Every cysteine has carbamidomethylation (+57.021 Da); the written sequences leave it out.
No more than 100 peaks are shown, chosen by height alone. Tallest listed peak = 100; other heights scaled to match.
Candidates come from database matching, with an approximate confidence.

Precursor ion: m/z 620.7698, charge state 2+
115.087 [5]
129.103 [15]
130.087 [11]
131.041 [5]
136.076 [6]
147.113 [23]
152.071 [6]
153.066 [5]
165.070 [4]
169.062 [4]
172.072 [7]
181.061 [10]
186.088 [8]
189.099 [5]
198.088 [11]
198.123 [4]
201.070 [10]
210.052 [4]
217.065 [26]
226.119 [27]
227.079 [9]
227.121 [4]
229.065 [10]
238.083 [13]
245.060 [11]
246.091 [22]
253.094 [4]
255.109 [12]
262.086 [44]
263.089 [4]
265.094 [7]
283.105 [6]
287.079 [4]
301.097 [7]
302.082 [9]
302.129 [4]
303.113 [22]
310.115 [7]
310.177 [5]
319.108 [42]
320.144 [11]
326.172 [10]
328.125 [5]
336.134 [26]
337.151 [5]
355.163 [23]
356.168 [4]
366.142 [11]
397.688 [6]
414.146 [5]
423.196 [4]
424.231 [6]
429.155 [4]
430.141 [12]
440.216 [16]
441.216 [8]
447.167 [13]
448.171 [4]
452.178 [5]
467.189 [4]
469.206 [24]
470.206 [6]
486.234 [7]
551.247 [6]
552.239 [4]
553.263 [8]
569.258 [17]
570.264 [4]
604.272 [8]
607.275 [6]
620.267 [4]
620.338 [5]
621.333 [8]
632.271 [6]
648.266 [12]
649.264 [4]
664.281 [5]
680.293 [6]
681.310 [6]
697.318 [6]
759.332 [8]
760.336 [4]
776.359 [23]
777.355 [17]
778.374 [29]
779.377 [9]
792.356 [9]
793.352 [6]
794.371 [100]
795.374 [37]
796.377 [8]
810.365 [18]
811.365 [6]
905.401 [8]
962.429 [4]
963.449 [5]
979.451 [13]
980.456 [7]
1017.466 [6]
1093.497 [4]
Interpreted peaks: no ion series assigned
First choice: no peptide assigned

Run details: The origin of the sample is Homo sapiens. Sample details: strain: Huh7; material: cells; extract: Flag immunoprecipitate, in-gel trypsin digest. Peptides were generated by digestion with trypsin. Spectra were recorded on Q Exactive HF-X using HCD fragmentation.